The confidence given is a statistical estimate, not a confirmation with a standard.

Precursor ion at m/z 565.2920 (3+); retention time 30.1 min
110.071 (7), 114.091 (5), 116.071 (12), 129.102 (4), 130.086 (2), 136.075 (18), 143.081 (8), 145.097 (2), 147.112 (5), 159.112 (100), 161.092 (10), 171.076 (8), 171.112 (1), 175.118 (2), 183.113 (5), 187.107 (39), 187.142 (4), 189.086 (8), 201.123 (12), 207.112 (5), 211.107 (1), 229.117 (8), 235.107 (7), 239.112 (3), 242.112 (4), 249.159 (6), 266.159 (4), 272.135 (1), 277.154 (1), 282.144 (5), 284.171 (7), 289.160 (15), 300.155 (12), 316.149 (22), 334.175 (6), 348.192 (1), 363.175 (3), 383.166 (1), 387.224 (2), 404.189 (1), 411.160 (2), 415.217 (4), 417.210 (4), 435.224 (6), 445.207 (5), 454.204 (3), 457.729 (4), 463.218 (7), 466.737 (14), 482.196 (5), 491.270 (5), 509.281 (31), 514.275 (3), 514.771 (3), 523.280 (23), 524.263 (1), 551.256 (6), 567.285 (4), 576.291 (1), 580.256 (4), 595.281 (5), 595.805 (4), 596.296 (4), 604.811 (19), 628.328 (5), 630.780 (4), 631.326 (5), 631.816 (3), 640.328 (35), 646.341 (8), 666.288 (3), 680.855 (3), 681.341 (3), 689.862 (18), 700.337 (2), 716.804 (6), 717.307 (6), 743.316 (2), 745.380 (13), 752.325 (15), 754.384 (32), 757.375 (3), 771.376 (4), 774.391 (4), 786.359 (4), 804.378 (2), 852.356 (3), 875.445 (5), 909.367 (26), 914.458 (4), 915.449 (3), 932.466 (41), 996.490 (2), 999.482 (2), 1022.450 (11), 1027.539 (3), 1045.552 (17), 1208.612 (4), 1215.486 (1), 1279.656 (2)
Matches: {"SVEVAYIGTQHPQHK": "near certain"}
Molecular formula: C75H116N22O23
Monoisotopic mass: 1692.8584 Da
Precursor error: -2.5 ppm
Protein match: Trans-1,2-dihydrobenzene-1,2-diol dehydrogenase (DHDH, Q9UQ10)
Stretches of unproven order: S1-V2, P12-Q13
Marked peaks: immonium H (110.071); y1-H2O+ (129.102); y1-NH3+ (130.086); immonium Y (136.075); y1+ (147.112); a2+ (159.112); int(VA) (171.112); b2+ (187.107); int(VE-CO) (201.123); int(AY-CO) (207.112); int(VE-H2O) (211.107); int(VE) (229.117); int(AY) (235.107); int(YI-CO) (249.159); y2-H2O+ (266.159); int(YI) (277.154); int(EVA-H2O) (282.144); y2+ (284.171); int(EVA) (300.155); b3+ (316.149); int(VAY) (334.175); int(AYI) (348.192); int(QHP) (363.175); a4+ (387.224); b4+ (415.217); int(YIGT) (435.224); y8-H2O++ (457.729); int(EVAY) (463.218); y8++ (466.737); y4-H2O+ (491.270); y4+ (509.281); y9-H2O++ (514.275); y9-NH3++ (514.771); y9++ (523.280); y10-H2O++ (595.805); y10-NH3++ (596.296); y10++ (604.811); y11-H2O++ (631.326); y11-NH3++ (631.816); y11++ (640.328); y5+ (646.341); y12-H2O++ (680.855); y12++ (689.862); y13-H2O++ (745.380); y13++ (754.384); y6-NH3+ (757.375); y6+ (774.391); y7+ (875.445); y8-H2O+ (914.458); y8+ (932.466); y9-H2O+ (1027.539); y9+ (1045.552); y10+ (1208.612); y11+ (1279.656)

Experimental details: Source species: Homo sapiens. Method used for fragmentation: HCD.